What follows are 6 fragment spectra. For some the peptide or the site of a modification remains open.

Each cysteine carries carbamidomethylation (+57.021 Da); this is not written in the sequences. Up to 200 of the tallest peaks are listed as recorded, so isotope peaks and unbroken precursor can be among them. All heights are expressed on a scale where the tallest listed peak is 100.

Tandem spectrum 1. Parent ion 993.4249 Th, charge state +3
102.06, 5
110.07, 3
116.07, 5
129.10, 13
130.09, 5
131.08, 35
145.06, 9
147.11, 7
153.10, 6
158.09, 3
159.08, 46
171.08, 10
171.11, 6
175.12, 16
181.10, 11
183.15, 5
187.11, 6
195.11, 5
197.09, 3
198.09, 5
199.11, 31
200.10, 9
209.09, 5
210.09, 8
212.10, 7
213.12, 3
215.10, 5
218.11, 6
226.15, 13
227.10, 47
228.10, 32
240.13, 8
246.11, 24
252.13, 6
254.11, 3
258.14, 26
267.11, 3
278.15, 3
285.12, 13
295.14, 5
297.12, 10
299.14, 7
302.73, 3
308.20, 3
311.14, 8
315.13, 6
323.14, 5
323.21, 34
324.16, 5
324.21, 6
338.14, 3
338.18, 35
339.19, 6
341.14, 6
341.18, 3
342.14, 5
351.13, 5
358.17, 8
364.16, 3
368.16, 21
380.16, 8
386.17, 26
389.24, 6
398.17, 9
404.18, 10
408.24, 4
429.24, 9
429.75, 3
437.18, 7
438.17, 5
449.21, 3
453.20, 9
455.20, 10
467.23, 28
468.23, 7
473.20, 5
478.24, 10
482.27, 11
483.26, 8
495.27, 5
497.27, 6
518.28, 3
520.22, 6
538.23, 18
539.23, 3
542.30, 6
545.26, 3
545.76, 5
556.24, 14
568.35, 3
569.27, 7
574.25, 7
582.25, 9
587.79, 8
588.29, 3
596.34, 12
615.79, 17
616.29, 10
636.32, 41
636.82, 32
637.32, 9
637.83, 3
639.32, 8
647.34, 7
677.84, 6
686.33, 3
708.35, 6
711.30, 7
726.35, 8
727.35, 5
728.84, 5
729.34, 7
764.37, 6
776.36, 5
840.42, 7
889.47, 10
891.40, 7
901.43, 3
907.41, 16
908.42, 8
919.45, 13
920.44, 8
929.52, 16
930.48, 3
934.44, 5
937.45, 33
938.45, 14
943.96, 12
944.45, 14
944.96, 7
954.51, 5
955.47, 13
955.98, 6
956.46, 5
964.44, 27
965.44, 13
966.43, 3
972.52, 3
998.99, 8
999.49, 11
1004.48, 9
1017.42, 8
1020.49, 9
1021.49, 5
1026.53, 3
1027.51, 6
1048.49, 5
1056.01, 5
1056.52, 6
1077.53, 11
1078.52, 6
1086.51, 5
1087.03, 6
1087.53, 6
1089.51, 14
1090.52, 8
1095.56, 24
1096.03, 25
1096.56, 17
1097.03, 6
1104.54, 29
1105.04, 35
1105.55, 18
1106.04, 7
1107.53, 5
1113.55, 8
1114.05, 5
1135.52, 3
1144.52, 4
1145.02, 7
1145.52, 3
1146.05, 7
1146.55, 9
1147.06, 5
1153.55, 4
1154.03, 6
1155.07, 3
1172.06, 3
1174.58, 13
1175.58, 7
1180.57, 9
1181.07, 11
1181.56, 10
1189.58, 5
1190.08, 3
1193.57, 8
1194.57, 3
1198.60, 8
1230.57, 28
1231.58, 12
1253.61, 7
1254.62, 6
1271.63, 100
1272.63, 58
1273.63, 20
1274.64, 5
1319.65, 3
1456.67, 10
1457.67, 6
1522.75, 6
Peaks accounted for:
imm. E	102.06
a2	131.08
int. SG	145.06
y1-NH3	158.09
b2	159.08
int. LG	171.11
y1	175.12
int. PP	195.11
int. PN	212.10
a3	218.11
b3-H2O	228.10
b3	246.11
b4-H2O	285.12
int. PNS	299.14
int. PPL	308.20
y2	338.18
b5-H2O	386.17
b5	404.18
y3-H2O	449.21
y3	467.23
y3 isotope	468.23
b6-H2O	473.20
b7-H3PO4	574.25
y4	582.25
y10++	587.79
y10++ isotope	588.29
y11++	636.32
y11++ isotope	636.82
y11++ 2nd isotope	637.32
y12-H3PO4++	677.84
y5	711.30
y7	907.41
y7 isotope	908.42
y18-H3PO4++	955.47
y18-H3PO4++ isotope	955.98
y8	964.44
y8 isotope	965.44
y19-H3PO4++	998.99
y19-H3PO4++ isotope	999.49
y20-H3PO4++	1056.01
y20-H3PO4++ isotope	1056.52
y9	1077.53
y21-H3PO4++	1104.54
y21-H3PO4++ isotope	1105.04
y21-H3PO4++ 2nd isotope	1105.55
y21-H3PO4++ 3rd isotope	1106.04
y21-H2O++	1144.52
y21-NH3++	1145.02
y21-NH3++ isotope	1145.52
y10	1174.58
y10 isotope	1175.58
y11-H2O	1253.61
y11-H2O isotope	1254.62
y11	1271.63
y11 isotope	1272.63
y11 2nd isotope	1273.63
y11 3rd isotope	1274.64
y14-H3PO4	1522.75
Rank 1: SASGTST(+79.97)PNSGSSRPAT(+79.97)PPLGPVEDEYR at M+1, low / SASGTS(+79.97)TPNSGSSRPAT(+79.97)PPLGPVEDEYR at M+1, very low / SASGTST(+79.97)PNSGSS(+79.97)RPATPPLGPVEDEYR at M+1, very low / SASGTST(+79.97)PNSGS(+79.97)SRPATPPLGPVEDEYR at M+1, very low

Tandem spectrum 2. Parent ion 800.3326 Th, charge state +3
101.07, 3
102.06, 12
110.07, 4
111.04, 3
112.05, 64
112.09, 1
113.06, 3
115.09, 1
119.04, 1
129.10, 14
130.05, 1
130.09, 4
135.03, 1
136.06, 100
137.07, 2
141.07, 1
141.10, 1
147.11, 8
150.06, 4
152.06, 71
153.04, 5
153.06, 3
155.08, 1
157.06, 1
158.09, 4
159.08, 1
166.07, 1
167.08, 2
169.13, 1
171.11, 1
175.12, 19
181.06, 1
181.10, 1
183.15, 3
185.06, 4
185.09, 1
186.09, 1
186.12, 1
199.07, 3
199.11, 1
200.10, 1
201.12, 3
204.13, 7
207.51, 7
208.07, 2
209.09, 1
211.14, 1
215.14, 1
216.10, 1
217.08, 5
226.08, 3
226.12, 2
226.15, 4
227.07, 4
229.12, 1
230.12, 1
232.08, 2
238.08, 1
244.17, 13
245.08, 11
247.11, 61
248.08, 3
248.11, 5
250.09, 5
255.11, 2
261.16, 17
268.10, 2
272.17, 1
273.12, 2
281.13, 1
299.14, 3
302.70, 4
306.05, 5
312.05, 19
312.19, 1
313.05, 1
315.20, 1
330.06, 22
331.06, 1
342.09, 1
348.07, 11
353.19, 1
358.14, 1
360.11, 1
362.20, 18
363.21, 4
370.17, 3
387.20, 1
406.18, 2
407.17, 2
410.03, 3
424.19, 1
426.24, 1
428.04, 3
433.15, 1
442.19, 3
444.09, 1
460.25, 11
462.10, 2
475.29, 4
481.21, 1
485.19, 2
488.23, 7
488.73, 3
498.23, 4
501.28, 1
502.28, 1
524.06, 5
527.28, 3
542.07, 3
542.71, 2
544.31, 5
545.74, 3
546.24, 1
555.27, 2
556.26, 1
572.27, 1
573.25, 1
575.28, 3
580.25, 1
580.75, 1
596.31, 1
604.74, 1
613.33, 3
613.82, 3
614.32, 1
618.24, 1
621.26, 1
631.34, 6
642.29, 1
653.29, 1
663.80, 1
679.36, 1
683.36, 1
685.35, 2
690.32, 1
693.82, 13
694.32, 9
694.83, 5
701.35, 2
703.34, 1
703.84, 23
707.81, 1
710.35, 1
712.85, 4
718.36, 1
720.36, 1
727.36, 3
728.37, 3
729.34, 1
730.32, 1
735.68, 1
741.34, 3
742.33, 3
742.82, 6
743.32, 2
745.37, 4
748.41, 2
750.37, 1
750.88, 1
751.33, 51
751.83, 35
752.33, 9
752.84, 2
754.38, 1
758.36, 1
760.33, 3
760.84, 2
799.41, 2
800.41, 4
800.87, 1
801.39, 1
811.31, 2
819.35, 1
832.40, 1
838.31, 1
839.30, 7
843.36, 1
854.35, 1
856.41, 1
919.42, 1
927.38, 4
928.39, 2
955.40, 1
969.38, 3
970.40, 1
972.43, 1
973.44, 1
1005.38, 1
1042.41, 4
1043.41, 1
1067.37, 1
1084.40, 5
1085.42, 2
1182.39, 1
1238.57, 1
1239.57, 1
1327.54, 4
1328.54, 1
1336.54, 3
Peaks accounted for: no assignments
Rank 1: unidentified

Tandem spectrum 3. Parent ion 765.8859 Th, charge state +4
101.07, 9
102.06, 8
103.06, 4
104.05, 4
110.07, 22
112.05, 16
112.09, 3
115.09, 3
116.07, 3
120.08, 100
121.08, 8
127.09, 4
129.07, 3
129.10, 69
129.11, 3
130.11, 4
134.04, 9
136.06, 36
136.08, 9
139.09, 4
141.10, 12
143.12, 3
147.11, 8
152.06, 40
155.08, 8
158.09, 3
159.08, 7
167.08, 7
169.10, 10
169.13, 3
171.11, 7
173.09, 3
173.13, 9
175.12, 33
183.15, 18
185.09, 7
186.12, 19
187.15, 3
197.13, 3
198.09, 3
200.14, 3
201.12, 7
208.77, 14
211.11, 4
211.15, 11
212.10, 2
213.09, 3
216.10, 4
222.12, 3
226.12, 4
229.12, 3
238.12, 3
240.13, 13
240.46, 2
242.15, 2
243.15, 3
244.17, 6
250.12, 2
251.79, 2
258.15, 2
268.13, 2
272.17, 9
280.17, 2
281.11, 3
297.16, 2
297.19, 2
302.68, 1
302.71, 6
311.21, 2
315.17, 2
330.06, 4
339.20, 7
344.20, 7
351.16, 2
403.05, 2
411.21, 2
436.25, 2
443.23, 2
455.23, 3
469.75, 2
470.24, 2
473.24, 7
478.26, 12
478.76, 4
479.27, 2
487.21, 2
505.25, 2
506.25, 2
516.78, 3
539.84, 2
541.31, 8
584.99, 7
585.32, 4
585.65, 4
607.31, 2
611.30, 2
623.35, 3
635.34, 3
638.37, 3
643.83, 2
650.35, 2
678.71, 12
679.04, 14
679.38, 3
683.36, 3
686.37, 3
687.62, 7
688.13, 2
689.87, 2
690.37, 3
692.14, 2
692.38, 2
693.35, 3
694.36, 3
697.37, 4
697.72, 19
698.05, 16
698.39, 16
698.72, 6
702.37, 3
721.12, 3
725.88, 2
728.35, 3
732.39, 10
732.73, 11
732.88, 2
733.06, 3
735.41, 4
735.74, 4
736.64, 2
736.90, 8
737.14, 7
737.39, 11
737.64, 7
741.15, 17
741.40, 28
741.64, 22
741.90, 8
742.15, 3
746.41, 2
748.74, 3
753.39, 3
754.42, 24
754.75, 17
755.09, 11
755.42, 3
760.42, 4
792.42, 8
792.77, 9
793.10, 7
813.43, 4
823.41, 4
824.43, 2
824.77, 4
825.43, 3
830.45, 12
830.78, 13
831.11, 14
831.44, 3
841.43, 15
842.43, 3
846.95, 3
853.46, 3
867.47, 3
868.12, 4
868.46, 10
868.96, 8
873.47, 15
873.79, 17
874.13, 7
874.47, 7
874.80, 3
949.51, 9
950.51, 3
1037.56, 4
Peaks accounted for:
imm. E	102.06
imm. H	110.07
imm. R-NH3	112.09
imm. R	129.11
y1-NH3	158.09
b2	159.08
y1	175.12
b3-H2O	198.09
b3	216.10
b4	344.20
b7++	351.16
b5-H2O	455.23
y9-NH3++	469.75
b5	473.24
y9++	478.26
y9++ isotope	478.76
y9++ 2nd isotope	479.27
y5	541.31
prec-H3PO4++++	741.15
prec-H3PO4++++ isotope	741.40
Rank 1: TGGKENNGLGPALPIRPNHT(+79.97)GSNRPPATR at M+1, very low / TGGKENN(+0.98)GLGPALPIRPNHT(+79.97)GSNRPPATR, very low / TGGKENNGLGPALPIRPNHTGS(+79.97)NRPPATR at M+1, very low

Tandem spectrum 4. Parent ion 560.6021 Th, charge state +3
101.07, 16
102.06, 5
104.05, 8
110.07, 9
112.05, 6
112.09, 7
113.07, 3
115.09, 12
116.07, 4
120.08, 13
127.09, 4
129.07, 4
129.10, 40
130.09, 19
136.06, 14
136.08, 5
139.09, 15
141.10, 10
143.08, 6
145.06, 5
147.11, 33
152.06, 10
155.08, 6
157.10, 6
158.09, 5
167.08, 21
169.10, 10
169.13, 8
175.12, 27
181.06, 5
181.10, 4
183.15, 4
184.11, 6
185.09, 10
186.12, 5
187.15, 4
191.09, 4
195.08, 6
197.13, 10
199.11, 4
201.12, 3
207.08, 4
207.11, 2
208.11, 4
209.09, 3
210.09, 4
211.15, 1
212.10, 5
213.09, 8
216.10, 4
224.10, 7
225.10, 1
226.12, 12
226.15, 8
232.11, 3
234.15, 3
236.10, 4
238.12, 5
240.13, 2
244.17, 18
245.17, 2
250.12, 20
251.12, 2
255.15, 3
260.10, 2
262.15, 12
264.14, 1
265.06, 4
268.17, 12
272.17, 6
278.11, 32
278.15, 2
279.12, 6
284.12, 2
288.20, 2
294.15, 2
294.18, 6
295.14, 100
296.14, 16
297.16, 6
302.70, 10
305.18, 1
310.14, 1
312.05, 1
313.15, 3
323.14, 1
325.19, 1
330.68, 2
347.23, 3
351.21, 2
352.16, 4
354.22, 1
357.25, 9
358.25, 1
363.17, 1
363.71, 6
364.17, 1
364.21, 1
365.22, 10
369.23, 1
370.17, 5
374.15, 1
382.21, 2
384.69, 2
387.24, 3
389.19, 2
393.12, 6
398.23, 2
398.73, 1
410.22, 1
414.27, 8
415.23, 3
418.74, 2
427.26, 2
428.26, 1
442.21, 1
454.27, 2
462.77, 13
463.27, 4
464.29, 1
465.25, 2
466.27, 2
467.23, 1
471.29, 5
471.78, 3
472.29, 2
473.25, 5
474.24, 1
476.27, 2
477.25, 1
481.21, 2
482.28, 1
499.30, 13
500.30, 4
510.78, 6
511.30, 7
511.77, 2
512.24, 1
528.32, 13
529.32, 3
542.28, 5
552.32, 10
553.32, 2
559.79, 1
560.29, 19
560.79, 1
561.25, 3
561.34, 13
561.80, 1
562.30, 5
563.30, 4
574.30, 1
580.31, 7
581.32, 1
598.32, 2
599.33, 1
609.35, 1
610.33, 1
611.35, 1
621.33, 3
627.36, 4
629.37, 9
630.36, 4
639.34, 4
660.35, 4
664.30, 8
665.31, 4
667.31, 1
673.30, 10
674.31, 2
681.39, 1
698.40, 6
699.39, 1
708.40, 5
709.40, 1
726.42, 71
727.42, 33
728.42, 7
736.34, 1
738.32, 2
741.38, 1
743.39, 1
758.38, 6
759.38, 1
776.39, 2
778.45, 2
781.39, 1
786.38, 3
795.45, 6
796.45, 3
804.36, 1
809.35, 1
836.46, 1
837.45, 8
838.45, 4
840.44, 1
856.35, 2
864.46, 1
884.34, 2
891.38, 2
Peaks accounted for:
imm. Q	101.07
imm. R-NH3	112.09
y1-NH3	158.09
y1	175.12
y2	288.20
y7++	398.23
y7++ isotope	398.73
y4-NH3	482.28
y4	499.30
y4 isotope	500.30
y5-NH3	610.33
y5	627.36
b7-H3PO4	673.30
b7-H3PO4 isotope	674.31
y6	698.40
b8-H3PO4	786.38
y7	795.45
y7 isotope	796.45
b8	884.34
Rank 1: TSSRDS(+79.97)GLPAQPNLR at M+1, very low / TSS(+79.97)RDSGLPAQPNLR at M+1, very low / T(+79.97)SSRDSGLPAQPNLR at M+1, very low / TS(+79.97)SRDSGLPAQPNLR at M+1, very low

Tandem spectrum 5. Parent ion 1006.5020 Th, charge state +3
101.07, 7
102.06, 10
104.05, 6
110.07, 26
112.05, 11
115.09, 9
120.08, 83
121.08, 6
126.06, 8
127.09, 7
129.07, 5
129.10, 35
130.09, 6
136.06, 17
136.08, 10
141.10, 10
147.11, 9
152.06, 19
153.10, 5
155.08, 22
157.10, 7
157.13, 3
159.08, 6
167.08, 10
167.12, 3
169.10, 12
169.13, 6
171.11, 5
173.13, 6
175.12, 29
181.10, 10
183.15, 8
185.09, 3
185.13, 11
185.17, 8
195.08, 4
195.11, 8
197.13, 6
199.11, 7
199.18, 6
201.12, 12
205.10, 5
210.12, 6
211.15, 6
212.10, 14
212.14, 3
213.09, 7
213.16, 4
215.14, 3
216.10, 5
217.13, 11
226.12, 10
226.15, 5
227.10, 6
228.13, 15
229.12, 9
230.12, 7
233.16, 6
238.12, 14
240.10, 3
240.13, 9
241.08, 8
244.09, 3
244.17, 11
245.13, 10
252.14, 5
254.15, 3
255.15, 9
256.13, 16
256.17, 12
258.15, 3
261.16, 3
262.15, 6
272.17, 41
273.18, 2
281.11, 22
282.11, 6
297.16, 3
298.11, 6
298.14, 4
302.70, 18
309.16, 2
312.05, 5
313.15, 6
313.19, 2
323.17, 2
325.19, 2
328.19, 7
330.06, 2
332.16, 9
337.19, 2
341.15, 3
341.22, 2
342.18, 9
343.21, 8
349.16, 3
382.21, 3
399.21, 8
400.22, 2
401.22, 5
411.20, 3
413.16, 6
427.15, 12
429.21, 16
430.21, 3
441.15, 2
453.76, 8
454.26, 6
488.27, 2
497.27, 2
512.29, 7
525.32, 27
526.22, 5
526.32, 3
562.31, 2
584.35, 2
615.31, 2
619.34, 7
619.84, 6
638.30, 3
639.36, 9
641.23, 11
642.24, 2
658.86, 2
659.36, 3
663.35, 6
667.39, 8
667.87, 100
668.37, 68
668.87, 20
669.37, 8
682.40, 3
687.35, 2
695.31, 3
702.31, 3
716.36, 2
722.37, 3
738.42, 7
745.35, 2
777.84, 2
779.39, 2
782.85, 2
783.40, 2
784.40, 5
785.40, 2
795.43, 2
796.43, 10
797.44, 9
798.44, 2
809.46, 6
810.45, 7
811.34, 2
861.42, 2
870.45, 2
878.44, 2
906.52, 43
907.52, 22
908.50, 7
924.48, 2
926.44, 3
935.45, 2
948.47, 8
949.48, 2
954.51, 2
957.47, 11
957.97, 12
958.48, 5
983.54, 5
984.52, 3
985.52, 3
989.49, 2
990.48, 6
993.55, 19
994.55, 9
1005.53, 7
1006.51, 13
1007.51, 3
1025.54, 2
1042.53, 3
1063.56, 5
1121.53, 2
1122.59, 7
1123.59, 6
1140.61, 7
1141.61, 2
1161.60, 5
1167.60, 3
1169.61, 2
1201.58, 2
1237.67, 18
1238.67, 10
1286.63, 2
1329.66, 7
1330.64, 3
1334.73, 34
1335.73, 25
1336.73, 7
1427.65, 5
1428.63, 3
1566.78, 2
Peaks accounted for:
imm. M	104.05
imm. F	120.08
imm. F isotope	121.08
y1	175.12
a2	199.18
int. PGT-H2O	238.12
int. PGV	254.15
y2-NH3	255.15
int. PGT	256.13
y2	272.17
y2 isotope	273.18
int. LNP	325.19
int. PFS	332.16
b3	341.22
int. PPF	342.18
int. PGLN	382.21
int. PPFS	429.21
y9++	453.76
y9++ isotope	454.26
y10-H2O++	488.27
y10++	497.27
y5	525.32
y5 isotope	526.32
y11-NH3++	562.31
y12++	619.34
y6	639.36
y13-H2O++	658.86
y13-NH3++	659.36
b6-H3PO4	667.39
y13++	667.87
y13++ isotope	668.37
y13++ 2nd isotope	668.87
y13++ 3rd isotope	669.37
b7-H3PO4	738.42
b15-NH3++	782.85
y16++	795.43
y8	809.46
y9	906.52
y9 isotope	907.52
b9-H2O	990.48
y10	993.55
y10 isotope	994.55
b10-H2O	1121.53
y11-H2O	1122.59
y11-H2O isotope	1123.59
y11	1140.61
y11 isotope	1141.61
y12	1237.67
y12 isotope	1238.67
b13-H3PO4	1329.66
y13	1334.73
y13 isotope	1335.73
y13 2nd isotope	1336.73
b13	1427.65
Rank 1: ILNRTS(+79.97)AATMSSNPGTPPFSPGLNPGVPR at M+1, very low / ILNRT(+79.97)SAATMSSNPGTPPFSPGLNPGVPR at M+1, very low / ILNRTSAATMS(+79.97)SNPGTPPFSPGLNPGVPR at M+1, very low / ILNRTSAAT(+79.97)MSSNPGTPPFSPGLNPGVPR at M+1, very low

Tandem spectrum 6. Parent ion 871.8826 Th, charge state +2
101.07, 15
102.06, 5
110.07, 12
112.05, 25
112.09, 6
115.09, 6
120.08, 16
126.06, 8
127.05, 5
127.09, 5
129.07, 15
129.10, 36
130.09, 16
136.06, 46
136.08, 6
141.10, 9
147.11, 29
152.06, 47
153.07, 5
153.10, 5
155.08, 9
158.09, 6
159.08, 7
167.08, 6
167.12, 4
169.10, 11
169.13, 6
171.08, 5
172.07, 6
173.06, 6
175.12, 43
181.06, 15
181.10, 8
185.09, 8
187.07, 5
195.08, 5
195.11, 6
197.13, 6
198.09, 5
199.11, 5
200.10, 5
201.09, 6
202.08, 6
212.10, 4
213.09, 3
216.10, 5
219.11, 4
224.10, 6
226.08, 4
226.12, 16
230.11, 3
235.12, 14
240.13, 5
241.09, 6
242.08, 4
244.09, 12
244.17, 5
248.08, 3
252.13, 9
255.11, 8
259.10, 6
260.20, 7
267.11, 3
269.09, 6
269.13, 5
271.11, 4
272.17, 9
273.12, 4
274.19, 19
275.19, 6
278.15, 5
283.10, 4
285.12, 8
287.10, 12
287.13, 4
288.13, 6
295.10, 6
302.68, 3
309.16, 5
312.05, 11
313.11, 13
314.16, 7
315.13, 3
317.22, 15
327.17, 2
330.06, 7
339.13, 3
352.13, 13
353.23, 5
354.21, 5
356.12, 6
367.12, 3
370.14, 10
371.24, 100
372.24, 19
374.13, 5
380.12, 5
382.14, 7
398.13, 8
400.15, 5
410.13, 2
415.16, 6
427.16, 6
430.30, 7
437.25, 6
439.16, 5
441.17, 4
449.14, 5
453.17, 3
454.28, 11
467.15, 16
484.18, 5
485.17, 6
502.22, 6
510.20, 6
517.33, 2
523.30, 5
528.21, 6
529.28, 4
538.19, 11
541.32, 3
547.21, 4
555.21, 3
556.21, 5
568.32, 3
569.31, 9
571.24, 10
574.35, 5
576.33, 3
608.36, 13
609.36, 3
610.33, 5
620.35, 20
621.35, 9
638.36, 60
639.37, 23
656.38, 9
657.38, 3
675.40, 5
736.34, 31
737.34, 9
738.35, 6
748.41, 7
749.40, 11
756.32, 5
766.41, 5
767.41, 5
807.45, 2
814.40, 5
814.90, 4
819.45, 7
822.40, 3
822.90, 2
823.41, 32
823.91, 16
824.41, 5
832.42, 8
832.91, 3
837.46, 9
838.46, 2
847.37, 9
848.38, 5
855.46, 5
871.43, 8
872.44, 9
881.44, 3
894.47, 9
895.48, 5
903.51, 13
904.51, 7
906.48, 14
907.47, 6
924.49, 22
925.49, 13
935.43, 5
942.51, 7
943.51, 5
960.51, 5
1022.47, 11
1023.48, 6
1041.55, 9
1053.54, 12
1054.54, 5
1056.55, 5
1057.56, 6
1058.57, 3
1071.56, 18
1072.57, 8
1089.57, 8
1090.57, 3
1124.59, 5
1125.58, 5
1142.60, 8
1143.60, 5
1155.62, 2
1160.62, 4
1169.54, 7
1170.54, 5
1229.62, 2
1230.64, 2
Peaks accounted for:
a2	101.07
imm. R-NH3	112.09
imm. F	120.08
b2	129.07
y1-NH3	158.09
y1	175.12
a3	216.10
b3-H2O	226.08
int. GNS-H2O	241.09
b3	244.09
int. NSA-H2O	255.11
int. GNS	259.10
int. SAQ-H2O	269.13
int. NSA	273.12
y2	274.19
y2 isotope	275.19
b4-H2O	283.10
int. DGN	287.10
int. SAQ	287.13
y3-H2O	353.23
y3-NH3	354.21
y3	371.24
y3 isotope	372.24
int. DGNS	374.13
b5	415.16
y4-H3PO4	454.28
b6-H2O	484.18
b6-NH3	485.17
y5-H3PO4	541.32
b7-NH3	556.21
y6-H3PO4	638.36
y6-H3PO4 isotope	639.37
y6	736.34
y6 isotope	737.34
prec-H3PO4++	822.40
prec-H3PO4++ isotope	822.90
y8-H3PO4	837.46
y8-H3PO4 isotope	838.46
y7-NH3	847.37
y7-NH3 isotope	848.38
y9-H3PO4	924.49
y9-H3PO4 isotope	925.49
y8	935.43
y9	1022.47
y9 isotope	1023.48
y10-H3PO4	1071.56
y10-H3PO4 isotope	1072.57
y11-H3PO4	1142.60
y11-H3PO4 isotope	1143.60
y10	1169.54
y10 isotope	1170.54
y12-H3PO4	1229.62
y12-H3PO4 isotope	1230.64
Rank 1: GADGNSAFSAQPST(+79.97)PVR at M+1, medium / GADGNSAFSAQPS(+79.97)TPVR at M+1, very low

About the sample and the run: Sample species: Neurospora crassa. Enzyme used for proteolysis: trypsin. Spectra from Q Exactive.